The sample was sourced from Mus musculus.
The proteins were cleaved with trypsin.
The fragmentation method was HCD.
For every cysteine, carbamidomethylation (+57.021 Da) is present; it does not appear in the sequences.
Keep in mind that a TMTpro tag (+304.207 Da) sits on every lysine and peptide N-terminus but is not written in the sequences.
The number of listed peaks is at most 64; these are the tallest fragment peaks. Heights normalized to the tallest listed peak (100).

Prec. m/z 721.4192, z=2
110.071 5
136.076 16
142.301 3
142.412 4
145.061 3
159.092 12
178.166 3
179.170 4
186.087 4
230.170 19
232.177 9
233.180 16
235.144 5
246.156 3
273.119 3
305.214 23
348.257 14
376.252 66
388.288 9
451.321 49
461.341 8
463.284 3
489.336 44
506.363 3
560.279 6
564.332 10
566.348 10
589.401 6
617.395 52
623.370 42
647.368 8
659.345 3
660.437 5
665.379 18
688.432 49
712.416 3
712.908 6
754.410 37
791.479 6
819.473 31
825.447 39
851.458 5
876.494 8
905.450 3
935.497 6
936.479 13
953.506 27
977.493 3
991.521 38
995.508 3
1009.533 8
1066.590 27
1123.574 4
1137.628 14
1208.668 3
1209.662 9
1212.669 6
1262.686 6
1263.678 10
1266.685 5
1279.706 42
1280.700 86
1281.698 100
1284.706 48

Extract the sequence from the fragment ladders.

The 2+ precursor ion, m/z 721.4192, has neutral mass 1440.824 Da.

The y-ion series, read from the C-terminus, with a start of 19.018 (water plus a proton):
y1 451.321: +432.303 = K(+304.21)
y2 566.348: +115.027 = D
y3 623.370: +57.022 = G
y4 754.410: +131.040 = M
y5 825.447: +71.037 = A
y6 953.506: +128.059 = Q
y7 1066.590: +113.084 = L/I
Subtract the last y ion from the whole peptide (MH+): 375.24 = A with the terminal +304.21

The b series is read from the N-terminus and starts from a proton (1.007):
b1 376.252: +375.245 = A with the terminal +304.21
b2 489.336: +113.084 = L/I
b3 617.395: +128.059 = Q
b4 688.432: +71.037 = A
b5 819.473: +131.041 = M
b6 876.494: +57.021 = G
b7 991.521: +115.027 = D
(MH+ - H2O) less the final b ion: 432.30 = K(+304.21)

The match is AIQAMGDK (calculated mass 1440.826 Da). Caveat: nothing in these steps tells L from I.

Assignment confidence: 99%
Peaks accounted for:
ion	m/z
b1	376.252
b3	617.395
y1	451.321
b4	688.432
b2	489.336
y3	623.370
y5	825.447
b7	991.521
y4	754.410
b5	819.473
y6	953.506
y7	1066.590
tag ion	305.214
a1	348.257
y6-NH3	936.479
y2	566.348
b6	876.494
a2	461.341
precursor-NH3^2+	712.908
y6-H2O	935.497
a3	589.401
a5	791.479
a4	660.437
precursor-H2O^2+	712.416